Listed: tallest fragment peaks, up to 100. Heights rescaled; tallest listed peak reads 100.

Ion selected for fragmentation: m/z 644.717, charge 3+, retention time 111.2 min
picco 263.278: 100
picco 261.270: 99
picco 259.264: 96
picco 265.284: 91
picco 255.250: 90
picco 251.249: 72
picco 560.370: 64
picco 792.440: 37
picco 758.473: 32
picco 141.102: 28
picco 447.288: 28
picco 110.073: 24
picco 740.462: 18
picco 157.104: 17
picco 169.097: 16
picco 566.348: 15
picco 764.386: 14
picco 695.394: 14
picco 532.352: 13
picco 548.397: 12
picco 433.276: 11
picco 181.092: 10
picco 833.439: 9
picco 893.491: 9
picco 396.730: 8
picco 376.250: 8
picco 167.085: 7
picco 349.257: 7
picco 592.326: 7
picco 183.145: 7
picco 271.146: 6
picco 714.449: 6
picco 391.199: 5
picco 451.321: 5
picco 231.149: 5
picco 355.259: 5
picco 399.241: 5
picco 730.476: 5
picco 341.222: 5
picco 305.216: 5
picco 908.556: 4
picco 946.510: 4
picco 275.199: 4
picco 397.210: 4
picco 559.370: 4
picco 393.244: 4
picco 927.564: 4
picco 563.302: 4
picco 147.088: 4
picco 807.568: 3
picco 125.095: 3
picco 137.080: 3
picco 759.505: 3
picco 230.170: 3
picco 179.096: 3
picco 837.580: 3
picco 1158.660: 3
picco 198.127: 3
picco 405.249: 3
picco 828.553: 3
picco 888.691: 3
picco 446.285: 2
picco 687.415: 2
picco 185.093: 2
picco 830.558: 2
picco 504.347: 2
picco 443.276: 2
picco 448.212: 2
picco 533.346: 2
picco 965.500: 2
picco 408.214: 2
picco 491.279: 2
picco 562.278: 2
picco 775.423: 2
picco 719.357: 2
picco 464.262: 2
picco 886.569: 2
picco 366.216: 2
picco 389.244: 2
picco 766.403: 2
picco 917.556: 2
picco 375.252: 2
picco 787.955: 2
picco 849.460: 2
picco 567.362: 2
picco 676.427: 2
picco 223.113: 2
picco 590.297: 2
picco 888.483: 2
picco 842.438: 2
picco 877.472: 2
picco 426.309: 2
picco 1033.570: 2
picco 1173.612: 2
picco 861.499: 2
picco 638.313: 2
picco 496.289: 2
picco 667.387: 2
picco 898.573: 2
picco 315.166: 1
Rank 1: [+304.2071]-AALPTPALTPEDK[+304.2071]
ID confidence: very high, 99%
Monoisotopic mass: 1931.1225 Da | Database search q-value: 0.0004 | Source protein: Tyrosine-protein phosphatase non-receptor type 23 (Ptpn23, A0A8C2MAH0) | Location: 610-622 | Neutral mass: 1931.129 Da | Order taken from the database: P4-T5, P6-L8
Peak annotations:
ion	m/z
b3	560.370
y4	792.440
b5	758.473
b2	447.288
b5-18	740.462
y2	566.348
y3	695.394
y5	893.491
y4^2	396.730
b1	376.250
y1	451.321
a5	730.476
whole tag	305.216
b7-18	908.556
y4-17	775.423

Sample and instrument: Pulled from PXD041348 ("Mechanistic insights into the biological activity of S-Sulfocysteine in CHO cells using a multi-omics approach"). This one is from Cricetulus griseus. The sample: run type: fraction series; strain: CHO-K1 GS; material: cells; extract: tryptic peptides, high pH reversed-phase fraction; fraction: fraction 3. The proteins underwent trypsin digestion. Instrument | timsTOF Pro.